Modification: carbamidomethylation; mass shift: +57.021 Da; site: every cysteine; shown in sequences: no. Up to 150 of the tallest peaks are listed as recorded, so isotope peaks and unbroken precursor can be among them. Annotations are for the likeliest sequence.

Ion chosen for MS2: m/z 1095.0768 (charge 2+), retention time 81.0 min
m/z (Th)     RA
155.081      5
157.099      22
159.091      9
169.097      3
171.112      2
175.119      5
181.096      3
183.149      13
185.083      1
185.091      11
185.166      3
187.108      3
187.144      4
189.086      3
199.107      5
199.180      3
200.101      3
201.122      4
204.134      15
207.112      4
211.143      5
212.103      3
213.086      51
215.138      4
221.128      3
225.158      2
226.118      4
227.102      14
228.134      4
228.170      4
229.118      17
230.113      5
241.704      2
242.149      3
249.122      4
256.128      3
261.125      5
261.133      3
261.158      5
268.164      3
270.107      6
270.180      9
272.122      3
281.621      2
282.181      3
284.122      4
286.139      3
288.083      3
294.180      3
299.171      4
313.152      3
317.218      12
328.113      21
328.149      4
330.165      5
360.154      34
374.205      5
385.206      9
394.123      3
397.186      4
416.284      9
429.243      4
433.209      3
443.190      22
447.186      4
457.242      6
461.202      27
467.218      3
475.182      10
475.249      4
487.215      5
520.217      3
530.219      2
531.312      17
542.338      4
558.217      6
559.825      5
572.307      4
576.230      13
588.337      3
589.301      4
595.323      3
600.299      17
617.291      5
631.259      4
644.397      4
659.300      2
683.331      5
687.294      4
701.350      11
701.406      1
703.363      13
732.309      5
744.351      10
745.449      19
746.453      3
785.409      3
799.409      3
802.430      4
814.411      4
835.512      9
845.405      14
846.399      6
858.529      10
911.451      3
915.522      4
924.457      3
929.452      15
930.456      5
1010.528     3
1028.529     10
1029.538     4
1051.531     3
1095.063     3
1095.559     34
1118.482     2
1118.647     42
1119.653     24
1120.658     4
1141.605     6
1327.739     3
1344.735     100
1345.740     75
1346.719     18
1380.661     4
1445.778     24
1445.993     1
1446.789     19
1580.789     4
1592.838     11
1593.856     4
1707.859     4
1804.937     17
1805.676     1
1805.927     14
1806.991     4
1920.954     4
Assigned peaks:
204.134  y2 +GK
317.218  y3 +L
416.284  y4 +V
531.312  y5 +D
644.397  y6 +I
745.449  y7 +T
858.529  y8 +I
1118.647  y10 +PY
559.825  y10(2+)
1344.735  y12 +PE
1445.778  y13 +T
1592.838  y14 +F
1707.859  y15 +D
1804.937  y16 +P
157.099  b2 +GV
270.180  b3 +I
385.206  b4 +D
744.351  b7 +PDF
845.405  b8 +T
187.108  y2-NH3
924.457  b9-H2O
1095.063  precursor(2+)
328.113  DPD internal
328.149  TPE internal
330.165  TID internal
360.154  PDF internal
374.205  PYI internal
461.202  PDFT internal
475.182  DPDF internal
487.215  PEPY internal
588.337  PYITI internal
600.299  PEPYI internal
687.294  PDFTPE internal
701.350  PEPYIT internal
703.363  PYITID internal
746.453  y7 isotope
1119.653  y10 isotope
1120.658  y10 2nd isotope
1345.740  y12 isotope
1446.789  y13 isotope
1805.927  y16 isotope
Sequence: GVIDPDFTPEPYITIDVLGK (confidence 0.99)
Mods: none; Monoisotopic mass: 2188.1304 Da; Error: +4.0 ppm; Intensity explained: 55%; Cleavages seen: 15 of 19; Observed mass: 2188.139 Da; Order taken from the database: G1-V2, P9-E10, P11-Y12, G19-K20

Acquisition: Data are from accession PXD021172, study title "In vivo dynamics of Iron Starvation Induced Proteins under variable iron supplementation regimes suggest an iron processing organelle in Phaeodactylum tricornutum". Species of origin: Phaeodactylum tricornutum. Recorded for this sample: material: cells. Cleavage enzyme: trypsin. Which instrument? Q Exactive Plus.